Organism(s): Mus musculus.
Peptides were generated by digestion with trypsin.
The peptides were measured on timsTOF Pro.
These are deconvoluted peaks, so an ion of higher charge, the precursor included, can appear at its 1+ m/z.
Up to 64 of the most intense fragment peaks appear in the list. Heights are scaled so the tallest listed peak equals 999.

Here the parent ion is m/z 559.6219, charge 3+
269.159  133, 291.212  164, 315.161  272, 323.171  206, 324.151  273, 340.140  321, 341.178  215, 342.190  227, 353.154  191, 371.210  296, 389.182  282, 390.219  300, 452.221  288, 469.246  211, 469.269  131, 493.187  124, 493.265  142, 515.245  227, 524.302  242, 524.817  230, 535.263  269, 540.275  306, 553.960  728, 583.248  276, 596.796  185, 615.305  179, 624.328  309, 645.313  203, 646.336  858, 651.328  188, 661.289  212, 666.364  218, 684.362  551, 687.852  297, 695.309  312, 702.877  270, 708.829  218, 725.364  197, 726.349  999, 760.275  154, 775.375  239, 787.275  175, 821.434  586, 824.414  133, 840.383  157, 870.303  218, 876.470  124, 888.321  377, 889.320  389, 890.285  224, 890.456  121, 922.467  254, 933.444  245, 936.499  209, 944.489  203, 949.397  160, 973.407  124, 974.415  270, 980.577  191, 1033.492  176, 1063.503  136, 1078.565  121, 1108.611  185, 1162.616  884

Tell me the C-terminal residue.
Histidine, H.

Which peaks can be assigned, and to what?
* 269.159 = y2 +LH
* 469.269 = y4 +VT
* 684.362 = y6 +SQ
* 821.434 = y7 +H
* 524.302 = y9++ +LL
* 1162.616 = y10 +D
* 646.336 = y11++ +E
* 702.877 = y12++ +I
* 515.245 = b5
* 666.364 = y6-H2O
* 1063.503 = b10-NH3
* 553.960 = prec-NH3+++
* 353.154 = HSQ internal

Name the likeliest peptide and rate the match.
- QGSIEDLLHSQVTLH (confidence 99%)

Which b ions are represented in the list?
b5.

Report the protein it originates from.
Solute carrier family 52, riboflavin transporter, member 3 (Slc52a3, Q9D6X5), residues 240 to 254.

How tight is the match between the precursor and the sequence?
Expected m/z 559.6249; deviation -5.4 ppm.

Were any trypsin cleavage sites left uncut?
No, none.